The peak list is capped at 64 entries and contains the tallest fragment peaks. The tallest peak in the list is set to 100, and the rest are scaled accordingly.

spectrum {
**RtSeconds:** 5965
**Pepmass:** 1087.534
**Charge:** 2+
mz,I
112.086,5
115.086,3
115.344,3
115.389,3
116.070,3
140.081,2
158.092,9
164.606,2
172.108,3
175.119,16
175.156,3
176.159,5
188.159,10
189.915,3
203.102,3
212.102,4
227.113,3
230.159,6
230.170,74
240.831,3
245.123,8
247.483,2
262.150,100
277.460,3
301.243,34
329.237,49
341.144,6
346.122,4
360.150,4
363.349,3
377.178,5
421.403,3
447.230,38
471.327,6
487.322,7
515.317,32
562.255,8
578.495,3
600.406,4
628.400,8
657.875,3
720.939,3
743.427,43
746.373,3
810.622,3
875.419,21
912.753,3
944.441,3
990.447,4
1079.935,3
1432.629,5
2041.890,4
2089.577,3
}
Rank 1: [+229.1629]-VWLDPNETN[+0.9840]EIANAN[+0.9840]SR
Estimated confidence: high, 98%
Other possibilities: -
Modifications: a TMT 6/10/11-plex tag on the N-terminus, deamidation on N9 and deamidation on N15; Elemental formula: C90[13C]4H145N24[15N]O34; Bond coverage: 11 of 16; Taxon: Homo sapiens; Order not fixed by the main ion series: P5-T8, I11-A12, N13-A14
Fragment annotation: imm. R-NH3 (112.086), y1-NH3 (158.092), y1 (175.119), internal-PN (212.102), intact tag (230.170), y2-NH3 (245.123), y2 (262.150), a1 (301.243), b1 (329.237), internal-PNE (341.144), internal-ETN[+0.9840] (346.122), y3-NH3 (360.150), y3 (377.178), a2 (487.322), b2 (515.317), y5 (562.255), a3 (600.406), b3 (628.400), b4 (743.427), y7 (746.373), y8 (875.419), y9 (990.447)

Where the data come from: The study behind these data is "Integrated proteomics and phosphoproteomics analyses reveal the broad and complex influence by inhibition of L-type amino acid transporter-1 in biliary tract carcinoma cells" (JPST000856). Organism: Homo sapiens. Sample conditions: strain: KKU-213; material: biliary tract cancer cells; extract: whole proteome. Digested with trypsin. Acquisition was done on Q Exactive.